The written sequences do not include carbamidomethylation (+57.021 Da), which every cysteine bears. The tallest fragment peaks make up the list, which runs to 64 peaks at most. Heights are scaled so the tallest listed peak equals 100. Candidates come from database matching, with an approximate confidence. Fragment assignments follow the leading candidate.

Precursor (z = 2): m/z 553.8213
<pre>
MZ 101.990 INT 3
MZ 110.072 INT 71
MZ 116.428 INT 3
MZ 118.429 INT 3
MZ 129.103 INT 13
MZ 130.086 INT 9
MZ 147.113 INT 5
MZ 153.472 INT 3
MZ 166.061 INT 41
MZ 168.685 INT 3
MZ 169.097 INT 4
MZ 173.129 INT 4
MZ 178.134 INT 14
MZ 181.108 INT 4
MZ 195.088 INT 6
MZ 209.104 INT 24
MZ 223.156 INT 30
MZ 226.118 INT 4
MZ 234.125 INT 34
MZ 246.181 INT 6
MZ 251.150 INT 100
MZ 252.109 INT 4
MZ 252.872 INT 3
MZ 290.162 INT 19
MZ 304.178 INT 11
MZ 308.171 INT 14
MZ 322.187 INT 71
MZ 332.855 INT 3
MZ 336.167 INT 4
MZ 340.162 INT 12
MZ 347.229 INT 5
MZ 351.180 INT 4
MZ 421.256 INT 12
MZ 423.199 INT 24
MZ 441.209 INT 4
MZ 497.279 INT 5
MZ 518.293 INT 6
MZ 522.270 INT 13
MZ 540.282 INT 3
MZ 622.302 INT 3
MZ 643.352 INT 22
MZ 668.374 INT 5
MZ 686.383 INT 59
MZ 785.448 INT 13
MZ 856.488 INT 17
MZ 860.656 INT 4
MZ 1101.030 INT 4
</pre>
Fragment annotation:
| m/z | ion |
|---|---|
| 147.113 | y1 |
| 246.181 | y2 |
| 347.229 | y3 |
| 518.293 | y5 |
| 686.383 | y7 |
| 785.448 | y8 |
| 856.488 | y9 |
| 497.279 | y10++ |
| 251.150 | b2 |
| 322.187 | b3 |
| 421.256 | b4 |
| 129.103 | y1-H2O |
| 130.086 | y1-NH3 |
| 668.374 | y7-H2O |
| 304.178 | b3-H2O |
| 223.156 | a2 |
| 169.097 | int(PA) |
| 181.108 | int(HA-CO) |
| 209.104 | int(HA) |
| 226.118 | int(PAG) |
| 308.171 | int(HAV) |
| 340.162 | int(PAGN) |
| 441.209 | int(PAGNT) |
| 540.282 | int(PAGNTV) |
| 110.072 | immonium H |
Plausible peptides:
#1 LHAVPAGNTVK - 99%
Mods: none
Molecular formula: C49H83N15O14
Monoisotopic mass: 1105.6244 Da
Intensity explained: 70%
Bonds covered: 8 of 10
Protein: Fibroblast growth factor receptor 4 (FGFR4, P22455)
Location: 159-169
Organism: Homo sapiens
Order taken from the database: P5-A6, G7-N8

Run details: organism=Homo sapiens. Peptides were generated by digestion with trypsin. Tandem mass spectra were obtained on Q Exactive by means of HCD fragmentation.